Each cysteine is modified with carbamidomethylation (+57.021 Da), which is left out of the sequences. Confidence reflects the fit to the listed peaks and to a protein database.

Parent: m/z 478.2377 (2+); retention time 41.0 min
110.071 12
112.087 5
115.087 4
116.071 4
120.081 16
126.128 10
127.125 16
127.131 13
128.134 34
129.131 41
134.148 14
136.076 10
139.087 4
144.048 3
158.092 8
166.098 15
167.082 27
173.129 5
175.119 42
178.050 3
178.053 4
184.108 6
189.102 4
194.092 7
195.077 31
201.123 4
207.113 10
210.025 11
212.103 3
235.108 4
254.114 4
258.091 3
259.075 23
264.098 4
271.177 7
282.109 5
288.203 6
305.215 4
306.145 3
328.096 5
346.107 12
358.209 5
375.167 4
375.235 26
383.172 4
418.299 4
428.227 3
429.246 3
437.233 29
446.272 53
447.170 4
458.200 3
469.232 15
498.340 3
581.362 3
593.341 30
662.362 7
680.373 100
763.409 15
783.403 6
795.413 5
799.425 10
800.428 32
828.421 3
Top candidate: QM[Oxidation]SFASIR
Probability correct: 0.99
PTMs: oxidation on M2
Calculated mass: 954.4593 Da
Error: +1.6 ppm
Share of listed intensity explained: 50%
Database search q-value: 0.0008
Species: Mus musculus
Neutral mass: 954.461 Da
Fragment assignments:
110.071 12 unknown
112.087 5 imm R-NH3
115.087 4 unknown
116.071 4 unknown
120.081 16 imm F
126.128 10 unknown
127.125 16 unknown
127.131 13 unknown
128.134 34 unknown
129.131 41 unknown
134.148 14 unknown
136.076 10 unknown
139.087 4 unknown
144.048 3 unknown
158.092 8 y1-NH3
166.098 15 unknown
167.082 27 unknown
173.129 5 internal-SI-CO
175.119 42 y1
178.050 3 unknown
178.053 4 unknown
184.108 6 unknown
189.102 4 unknown
194.092 7 unknown
195.077 31 unknown
201.123 4 internal-SI
207.113 10 internal-SF-CO
210.025 11 unknown
212.103 3 b2-CH4SO
235.108 4 internal-SF
254.114 4 unknown
258.091 3 b2-H2O
259.075 23 b2-NH3
264.098 4 unknown
271.177 7 y2-NH3
282.109 5 unknown
288.203 6 y2
305.215 4 unknown
306.145 3 internal-SFA
328.096 5 unknown
346.107 12 b3-NH3
358.209 5 y3-NH3
375.167 4 unknown
375.235 26 y3
383.172 4 unknown
418.299 4 unknown
428.227 3 unknown
429.246 3 y4-NH3
437.233 29 unknown
446.272 53 y4
447.170 4 unknown
458.200 3 unknown
469.232 15 prec-H2O(2+)
498.340 3 unknown
581.362 3 unknown
593.341 30 y5
662.362 7 y6-H2O
680.373 100 y6
763.409 15 y7-CH4SO
783.403 6 unknown
795.413 5 unknown
799.425 10 unknown
800.428 32 unknown
828.421 3 unknown

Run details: Species listed for the study: Acyrthosiphon pisum and Mus musculus. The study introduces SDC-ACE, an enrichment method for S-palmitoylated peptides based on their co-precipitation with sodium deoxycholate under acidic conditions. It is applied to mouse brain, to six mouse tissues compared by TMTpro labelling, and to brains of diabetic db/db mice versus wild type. Recorded for this sample: material: tissue membrane protein fraction (pooled TMT mix of six tissues); tmt channels: kidney, heart, brain, liver, brown adipose tissue, white adipose tissue (2 replicates each), tissue mixture; extract: SDC-ACE enriched de-palmitoylated peptides; method: TMTpro labelling, high pH RP fractionation, Orbitrap Exploris 480, HCD; fraction: high pH fraction 03. The sample was digested using trypsin. Precursors were fragmented using HCD.